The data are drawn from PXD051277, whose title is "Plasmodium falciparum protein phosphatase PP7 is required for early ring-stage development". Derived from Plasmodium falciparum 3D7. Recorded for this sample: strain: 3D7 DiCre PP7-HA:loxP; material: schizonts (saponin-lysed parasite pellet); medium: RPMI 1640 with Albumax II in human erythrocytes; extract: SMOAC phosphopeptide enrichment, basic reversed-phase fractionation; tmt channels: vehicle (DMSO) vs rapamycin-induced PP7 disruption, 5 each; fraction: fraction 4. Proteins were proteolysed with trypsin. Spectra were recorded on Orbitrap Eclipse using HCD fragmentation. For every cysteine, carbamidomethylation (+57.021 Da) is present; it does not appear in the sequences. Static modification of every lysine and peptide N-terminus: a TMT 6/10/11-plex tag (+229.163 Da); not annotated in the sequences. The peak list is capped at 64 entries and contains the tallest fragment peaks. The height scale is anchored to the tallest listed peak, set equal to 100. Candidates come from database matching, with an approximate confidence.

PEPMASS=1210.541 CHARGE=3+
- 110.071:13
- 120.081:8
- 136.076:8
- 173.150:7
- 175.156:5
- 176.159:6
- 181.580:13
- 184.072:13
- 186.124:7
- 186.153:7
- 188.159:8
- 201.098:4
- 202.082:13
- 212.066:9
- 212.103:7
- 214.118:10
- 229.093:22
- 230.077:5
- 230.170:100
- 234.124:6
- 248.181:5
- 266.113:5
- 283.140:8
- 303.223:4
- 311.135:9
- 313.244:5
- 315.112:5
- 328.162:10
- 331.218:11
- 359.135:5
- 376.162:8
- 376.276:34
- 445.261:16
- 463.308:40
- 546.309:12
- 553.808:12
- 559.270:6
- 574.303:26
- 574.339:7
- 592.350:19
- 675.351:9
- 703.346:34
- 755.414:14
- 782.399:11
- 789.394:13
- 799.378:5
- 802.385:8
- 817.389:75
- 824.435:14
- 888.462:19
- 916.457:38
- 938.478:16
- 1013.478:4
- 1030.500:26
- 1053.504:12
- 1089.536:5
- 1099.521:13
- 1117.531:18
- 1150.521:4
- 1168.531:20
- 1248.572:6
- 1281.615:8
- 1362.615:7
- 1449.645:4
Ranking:
1. TNEENVNSMNSVNNVNNFIDDNS[Phospho]YESK: 99%
Theoretical neutral mass: 3628.6031 Da | Share of listed intensity explained: 82% | Bonds covered: 15 of 26 | Source protein: Actin-related protein, putative (PF3D7_0719300, Q8IBQ9) | Species: Plasmodium falciparum | Observed mass: 3628.601 Da
Ion assignments:
- 110.071:13 (?)
- 120.081:8 (F immonium)
- 136.076:8 (Y immonium)
- 173.150:7 (?)
- 175.156:5 (?)
- 176.159:6 (?)
- 181.580:13 (?)
- 184.072:13 (int. NS-H2O)
- 186.124:7 (int. NV-CO)
- 186.153:7 (?)
- 188.159:8 (?)
- 201.098:4 (int. NN-CO)
- 202.082:13 (int. NS)
- 212.066:9 (?)
- 212.103:7 (?)
- 214.118:10 (int. NV)
- 229.093:22 (int. NN)
- 230.077:5 (int. DN)
- 230.170:100 (tag ion)
- 234.124:6 (?)
- 248.181:5 (?)
- 266.113:5 (?)
- 283.140:8 (?)
- 303.223:4 (a1)
- 311.135:9 (?)
- 313.244:5 (?)
- 315.112:5 (?)
- 328.162:10 (int. NVN)
- 331.218:11 (b1)
- 359.135:5 (?)
- 376.162:8 (int. NNF)
- 376.276:34 (y1)
- 445.261:16 (b2)
- 463.308:40 (y2)
- 546.309:12 (a3)
- 553.808:12 (?)
- 559.270:6 (?)
- 574.303:26 (b3)
- 574.339:7 (y3-H2O)
- 592.350:19 (y3)
- 675.351:9 (a4)
- 703.346:34 (b4)
- 755.414:14 (y4)
- 782.399:11 (?)
- 789.394:13 (a5)
- 799.378:5 (b5-H2O)
- 802.385:8 (?)
- 817.389:75 (b5)
- 824.435:14 (y5-H3PO4)
- 888.462:19 (a6)
- 916.457:38 (b6)
- 938.478:16 (y6-H3PO4)
- 1013.478:4 (b7-NH3)
- 1030.500:26 (b7)
- 1053.504:12 (y7-H3PO4)
- 1089.536:5 (a8)
- 1099.521:13 (b8-H2O)
- 1117.531:18 (b8)
- 1150.521:4 (?)
- 1168.531:20 (y8-H3PO4)
- 1248.572:6 (b9)
- 1281.615:8 (y9-H3PO4)
- 1362.615:7 (b10)
- 1449.645:4 (b11)